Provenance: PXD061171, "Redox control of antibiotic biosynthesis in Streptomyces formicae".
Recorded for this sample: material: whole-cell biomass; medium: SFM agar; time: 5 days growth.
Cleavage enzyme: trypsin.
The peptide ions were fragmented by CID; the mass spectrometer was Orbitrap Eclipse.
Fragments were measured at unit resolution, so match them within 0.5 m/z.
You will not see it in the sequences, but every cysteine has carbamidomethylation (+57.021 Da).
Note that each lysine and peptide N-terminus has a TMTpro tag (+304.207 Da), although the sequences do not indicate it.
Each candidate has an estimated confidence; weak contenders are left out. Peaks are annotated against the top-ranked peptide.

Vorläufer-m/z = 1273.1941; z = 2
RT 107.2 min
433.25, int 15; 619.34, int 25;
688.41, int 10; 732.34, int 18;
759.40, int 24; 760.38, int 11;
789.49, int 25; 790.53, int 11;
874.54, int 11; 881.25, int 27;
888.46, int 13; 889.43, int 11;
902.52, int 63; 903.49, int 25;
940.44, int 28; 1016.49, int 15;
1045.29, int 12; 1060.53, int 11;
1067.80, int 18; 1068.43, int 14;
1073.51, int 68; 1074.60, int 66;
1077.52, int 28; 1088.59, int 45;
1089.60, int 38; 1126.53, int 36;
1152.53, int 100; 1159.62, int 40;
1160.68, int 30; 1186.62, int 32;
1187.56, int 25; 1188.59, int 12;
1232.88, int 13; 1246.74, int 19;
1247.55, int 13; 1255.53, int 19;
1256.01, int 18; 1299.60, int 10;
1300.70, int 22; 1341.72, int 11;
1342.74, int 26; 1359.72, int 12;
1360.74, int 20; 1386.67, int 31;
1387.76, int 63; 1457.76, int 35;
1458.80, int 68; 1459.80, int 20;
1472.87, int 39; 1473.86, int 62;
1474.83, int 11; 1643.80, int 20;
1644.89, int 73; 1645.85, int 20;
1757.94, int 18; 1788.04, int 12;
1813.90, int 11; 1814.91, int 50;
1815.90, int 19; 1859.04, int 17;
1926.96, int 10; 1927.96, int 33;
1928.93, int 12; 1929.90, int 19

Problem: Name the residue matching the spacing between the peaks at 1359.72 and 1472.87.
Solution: Observed difference: 113.15. Matching residue: leucine or isoleucine (L/I). Residue mass: 113.08.

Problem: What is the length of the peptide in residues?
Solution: The peptide has 22 residues.

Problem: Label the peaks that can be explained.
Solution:
1073.51,y11
902.52,b6
1088.59,b7
1159.62,b8
1472.87,b11
1089.60,b7 isotope
1457.76,y15
1186.62,y12
1386.67,y14
1160.68,b8 isotope
1342.74,b10-NH3
619.34,b3
903.49,b6 isotope
1187.56,y12 isotope
789.49,b5
759.40,y8
1643.80,y16
1246.74,b9
732.34,b4
433.25,b1
1016.49,y10
1247.55,b9 isotope
888.46,y9
1359.72,b10
790.53,b5 isotope
1813.90,y18
1060.53,a7
1341.72,b10-H2O
874.54,a6
760.38,y8 isotope
688.41,y7
1299.60,y13
1926.96,y19

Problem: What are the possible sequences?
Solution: QGELGLWASLLGQEAAQIGSGR
Conf.: 99%

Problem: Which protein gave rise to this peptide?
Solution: Pyruvate dehydrogenase (Acetyl-transferring) E1 component subunit alpha (pdhA, A0ABY3WCA3), residues 100 to 121; it is shared, with other genes numbering 1.

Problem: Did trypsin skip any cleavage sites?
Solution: None present.

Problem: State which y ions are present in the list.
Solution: y7, y8, y9, y10, y11, y12, y13, y14, y15, y16, y18 and y19.